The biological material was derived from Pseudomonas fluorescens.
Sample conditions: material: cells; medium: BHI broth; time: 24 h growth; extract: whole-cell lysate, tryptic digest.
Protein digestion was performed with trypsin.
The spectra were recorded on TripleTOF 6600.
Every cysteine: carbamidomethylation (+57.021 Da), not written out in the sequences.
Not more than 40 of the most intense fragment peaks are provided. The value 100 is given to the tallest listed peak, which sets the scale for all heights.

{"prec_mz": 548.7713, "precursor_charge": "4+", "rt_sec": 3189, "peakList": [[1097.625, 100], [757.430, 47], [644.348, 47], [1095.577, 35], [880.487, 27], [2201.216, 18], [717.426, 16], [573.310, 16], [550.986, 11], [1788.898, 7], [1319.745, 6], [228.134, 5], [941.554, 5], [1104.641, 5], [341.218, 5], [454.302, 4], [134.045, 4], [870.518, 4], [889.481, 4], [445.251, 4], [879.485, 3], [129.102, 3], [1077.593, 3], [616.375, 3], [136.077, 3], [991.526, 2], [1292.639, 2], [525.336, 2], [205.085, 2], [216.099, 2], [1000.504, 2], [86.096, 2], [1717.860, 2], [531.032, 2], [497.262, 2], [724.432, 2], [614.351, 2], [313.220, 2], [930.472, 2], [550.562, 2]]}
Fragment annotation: 1788.898 b17 | 134.045 y1 | 136.077 immonium Y | 1292.639 b12 | 205.085 y2 | 1717.860 b16 | 614.351 b6 | 930.472 b18 2+
Top hit: VTDKAVSYEEAVKPAEAAQAD
Certainty: 0.90
Intensity explained: 6%
Precursor neutral mass: 2191.056 Da
Stretches of unproven order: V1-V6, S7-V12, K13-E16